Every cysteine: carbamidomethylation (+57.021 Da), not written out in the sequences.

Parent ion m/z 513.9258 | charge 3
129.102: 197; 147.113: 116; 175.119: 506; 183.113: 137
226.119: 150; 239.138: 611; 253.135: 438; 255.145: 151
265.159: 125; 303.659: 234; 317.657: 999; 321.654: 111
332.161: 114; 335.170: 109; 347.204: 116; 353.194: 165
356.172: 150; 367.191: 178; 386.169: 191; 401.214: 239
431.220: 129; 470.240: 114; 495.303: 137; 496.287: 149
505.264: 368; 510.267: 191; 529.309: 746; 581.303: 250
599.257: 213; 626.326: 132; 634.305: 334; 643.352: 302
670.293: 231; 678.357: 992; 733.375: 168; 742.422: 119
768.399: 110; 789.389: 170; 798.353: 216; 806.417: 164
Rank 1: RNPHEVQPAYATR at M+1
Match confidence: 85%
Mods: none | Chemical formula: C66H103N23O20 | Intensity explained: 51% | Bonds covered: 8 of 12 | Source protein: Egl nine homolog 1 (EGLN1, Q9GZT9) | Location: 371-383
What each peak is: 175.119 y1 +R, 347.204 y3 +AT, 510.267 y4 +Y, 581.303 y5 +A, 678.357 y6 +P, 806.417 y7 +Q, 505.264 b4, 253.135 b4++, 634.305 b5 +E, 317.657 b5++, 733.375 b6 +V, 367.191 b6++, 431.220 b7++ +Q, 789.389 y7-NH3, 226.119 int. QP, 332.161 int. PAY

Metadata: The sample originates from Homo sapiens. Conditions of this sample: clinical group: histologically normal; time: fetal; material: brain; extract: basic reversed-phase peptide fractionation; method: basic reversed-phase fractionation, LTQ Orbitrap Elite; fraction: 12. Digest: trypsin. Fragmentation by HCD.